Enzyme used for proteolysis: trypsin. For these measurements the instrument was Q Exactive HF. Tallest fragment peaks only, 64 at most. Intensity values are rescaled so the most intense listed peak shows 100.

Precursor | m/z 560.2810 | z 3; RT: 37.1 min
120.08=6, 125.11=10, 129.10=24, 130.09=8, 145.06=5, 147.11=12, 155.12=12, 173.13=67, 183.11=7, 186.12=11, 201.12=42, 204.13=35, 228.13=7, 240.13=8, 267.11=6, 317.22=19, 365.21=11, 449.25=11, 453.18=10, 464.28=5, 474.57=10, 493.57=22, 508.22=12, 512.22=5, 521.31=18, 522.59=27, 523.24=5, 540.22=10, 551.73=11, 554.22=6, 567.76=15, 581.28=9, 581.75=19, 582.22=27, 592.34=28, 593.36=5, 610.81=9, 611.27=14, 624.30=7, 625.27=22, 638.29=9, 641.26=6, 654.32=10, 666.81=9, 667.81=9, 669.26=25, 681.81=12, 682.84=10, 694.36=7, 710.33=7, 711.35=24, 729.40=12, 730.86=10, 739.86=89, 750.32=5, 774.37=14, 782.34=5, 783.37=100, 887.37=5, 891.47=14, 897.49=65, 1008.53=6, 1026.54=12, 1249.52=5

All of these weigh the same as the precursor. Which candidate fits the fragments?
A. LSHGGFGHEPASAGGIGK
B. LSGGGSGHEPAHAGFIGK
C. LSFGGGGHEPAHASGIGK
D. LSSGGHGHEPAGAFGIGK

LSGGGSGHEPAHAGFIGK, option B.

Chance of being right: 0.99
Ions assigned: y17 2+ = 783.37, y16 2+ = 739.86, a2 = 173.13, y9 = 897.49, b2 = 201.12, y2 = 204.13, y6 = 592.34, y17 3+ = 522.59, y1-H2O = 129.10, y15 2+ = 711.35, y16 3+ = 493.57, y3 = 317.22, y5 = 521.31, y17-H2O 2+ = 774.37, y10 = 1026.54, b15 2+ = 681.81, y7 = 729.40, y1 = 147.11, y7 2+ = 365.21, y2-H2O = 186.12, y9 2+ = 449.25, y16-H2O 2+ = 730.86, y13 2+ = 654.32, y15 3+ = 474.57, y14 2+ = 682.84, y12 2+ = 610.81, int. PAHAGF = 581.28, y1-NH3 = 130.09, b3-H2O = 240.13, b2-H2O = 183.11, int. HE = 267.11, imm. F = 120.08, y10-H2O = 1008.53, int. SG = 145.06, b9 = 782.34, y4 = 464.28